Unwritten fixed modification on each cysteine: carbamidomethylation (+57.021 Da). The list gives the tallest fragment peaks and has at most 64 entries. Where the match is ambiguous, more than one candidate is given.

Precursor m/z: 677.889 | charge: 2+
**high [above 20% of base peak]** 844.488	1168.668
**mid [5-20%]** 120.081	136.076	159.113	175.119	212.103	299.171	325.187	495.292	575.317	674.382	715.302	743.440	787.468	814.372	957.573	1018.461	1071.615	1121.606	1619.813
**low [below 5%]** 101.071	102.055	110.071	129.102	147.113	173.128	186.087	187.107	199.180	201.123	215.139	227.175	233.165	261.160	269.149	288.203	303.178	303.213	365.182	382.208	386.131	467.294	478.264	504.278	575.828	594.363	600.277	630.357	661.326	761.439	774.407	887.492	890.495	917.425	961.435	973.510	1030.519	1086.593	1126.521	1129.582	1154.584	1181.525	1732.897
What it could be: {"SVPNLGLVASEIR": 0.99}
Modified residues: none
Molecular formula: C59H103N17O19
Monoisotopic mass: 1353.7616 Da
Matched intensity: 59%
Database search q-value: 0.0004
Fragment annotation: y1 at 175.119 | y2 at 288.203 | y4 at 504.278 | y5 at 575.317 | y6 at 674.382 | y7 at 787.468 | y8 at 844.488 | y9 at 957.573 | y10 at 1071.615 | y11 at 1168.668 | b2 at 187.107 | y11-H2O(2+) at 575.828 | a2 at 159.113 | internal PN at 212.103 | internal PNL at 325.187 | internal PNLG at 382.208 | internal PNLGL at 495.292 | internal PNLGLV at 594.363 | imm E at 102.055

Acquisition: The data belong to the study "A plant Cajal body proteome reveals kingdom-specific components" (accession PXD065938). Source organism: Nicotiana benthamiana. Sample conditions: material: leaf nuclear fractions and isolated Cajal bodies; extract: fluorescence-activated sorted nuclei and particles, crosslink reversed; method: label-free, Orbitrap Exploris 480, top20 HCD; pooled peak list. The peptides result from digestion with trypsin. Note that fragments of known charge are reported as if singly charged.